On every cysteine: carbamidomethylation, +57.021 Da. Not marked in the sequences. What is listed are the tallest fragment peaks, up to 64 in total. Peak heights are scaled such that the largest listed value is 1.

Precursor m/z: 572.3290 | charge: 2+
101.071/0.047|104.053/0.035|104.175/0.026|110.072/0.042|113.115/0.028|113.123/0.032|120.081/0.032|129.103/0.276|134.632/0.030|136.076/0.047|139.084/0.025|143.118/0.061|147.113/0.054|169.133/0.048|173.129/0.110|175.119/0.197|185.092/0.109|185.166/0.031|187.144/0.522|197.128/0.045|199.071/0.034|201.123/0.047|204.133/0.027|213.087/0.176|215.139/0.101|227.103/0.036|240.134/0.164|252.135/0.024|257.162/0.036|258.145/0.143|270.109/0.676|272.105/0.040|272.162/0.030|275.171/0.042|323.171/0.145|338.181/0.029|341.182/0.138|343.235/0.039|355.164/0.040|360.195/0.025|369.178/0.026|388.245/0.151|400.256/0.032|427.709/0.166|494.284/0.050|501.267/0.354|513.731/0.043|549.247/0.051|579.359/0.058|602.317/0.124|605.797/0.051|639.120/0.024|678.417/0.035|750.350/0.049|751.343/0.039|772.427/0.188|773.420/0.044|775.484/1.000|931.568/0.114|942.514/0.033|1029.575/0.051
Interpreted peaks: 175.119 (y(1)) | 579.359 (y(4)) | 775.484 (y(6)) | 388.245 (y(6)²⁺) | 931.568 (y(8)) | 213.087 (b(2)) | 270.109 (b(3)) | 369.178 (b(4)) | 1029.575 (y(9)-NH3) | 185.092 (a(2)) | 341.182 (a(4)) | 169.133 (int VP-CO) | 197.128 (int VP) | 360.195 (int PVY) | 136.076 (Imm-Y)
Suggested sequence: [Delta:H(2)C(2)]-ADGVPVYLKR
P(correct): 0.80
Alternative assignments: ISGLGLTPEQK selected as M+1 (prob. 0.15)
Different peptides fit this precursor.
Precursor neutral mass: 1142.643 Da

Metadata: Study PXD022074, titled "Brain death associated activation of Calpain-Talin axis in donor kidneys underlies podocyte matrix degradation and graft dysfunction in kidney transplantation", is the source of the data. Source species: Homo sapiens. Biopsies homogenised in RIPA with inhibitors; pools of five per outcome separated by SDS-PAGE, lanes cut into horizontal slices, in-gel reduction, alkylation and trypsin digestion; nano-UHPLC-MS/MS on Q Exactive HF, label-free. Experimental condition: run type: fraction series; material: kidney cortex biopsy, pooled; fraction: gel slice 23. Proteolysis: trypsin. The instrument used was Q Exactive HF.